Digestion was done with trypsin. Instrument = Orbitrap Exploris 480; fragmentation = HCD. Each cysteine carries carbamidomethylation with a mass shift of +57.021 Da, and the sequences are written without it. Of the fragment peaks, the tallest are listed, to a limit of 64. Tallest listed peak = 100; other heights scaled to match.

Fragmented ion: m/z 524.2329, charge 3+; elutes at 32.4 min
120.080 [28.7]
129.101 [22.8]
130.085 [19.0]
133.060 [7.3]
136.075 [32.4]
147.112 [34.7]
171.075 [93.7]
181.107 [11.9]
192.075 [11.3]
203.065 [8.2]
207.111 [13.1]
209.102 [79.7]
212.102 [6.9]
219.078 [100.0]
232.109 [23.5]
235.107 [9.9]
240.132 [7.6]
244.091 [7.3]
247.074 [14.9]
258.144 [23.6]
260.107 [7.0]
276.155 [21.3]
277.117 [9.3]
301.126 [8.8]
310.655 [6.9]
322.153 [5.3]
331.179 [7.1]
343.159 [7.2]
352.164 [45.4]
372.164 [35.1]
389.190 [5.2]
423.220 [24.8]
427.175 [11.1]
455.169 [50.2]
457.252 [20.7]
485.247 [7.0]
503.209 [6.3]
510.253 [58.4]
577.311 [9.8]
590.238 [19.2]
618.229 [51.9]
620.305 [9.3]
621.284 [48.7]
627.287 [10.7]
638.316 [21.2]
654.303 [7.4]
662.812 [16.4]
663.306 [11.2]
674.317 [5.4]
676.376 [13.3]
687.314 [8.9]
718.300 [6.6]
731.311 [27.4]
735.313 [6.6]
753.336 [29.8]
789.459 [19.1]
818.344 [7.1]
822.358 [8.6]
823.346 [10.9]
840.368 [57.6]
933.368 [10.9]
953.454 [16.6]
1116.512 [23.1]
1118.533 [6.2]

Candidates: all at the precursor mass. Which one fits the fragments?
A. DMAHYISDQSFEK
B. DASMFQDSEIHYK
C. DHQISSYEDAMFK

A; DMAHYISDQSFEK.

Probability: 99%
Ions assigned: imm. F = 120.080, y1-H2O = 129.101, y1-NH3 = 130.085, imm. Y = 136.075, y1 = 147.112, int. AH-CO = 181.107, int. SD = 203.065, int. SF-CO = 207.111, int. AH = 209.102, a2 = 219.078, int. SF = 235.107, int. DQ = 244.091, b2 = 247.074, y2-H2O = 258.144, y2 = 276.155, int. FE = 277.117, int. HY = 301.126, y5-H2O++ = 310.655, int. AHY = 372.164, y3 = 423.220, a4 = 427.175, b4 = 455.169, int. AHYI = 485.247, y4 = 510.253, a5 = 590.238, b5 = 618.229, y5-H2O = 620.305, y5-NH3 = 621.284, y10++ = 627.287, y5 = 638.316, y11-NH3++ = 654.303, y11++ = 662.812, b6 = 731.311, y6 = 753.336, b7 = 818.344, y7-H2O = 822.358, y7-NH3 = 823.346, y7 = 840.368, b8 = 933.368, y8 = 953.454, y9 = 1116.512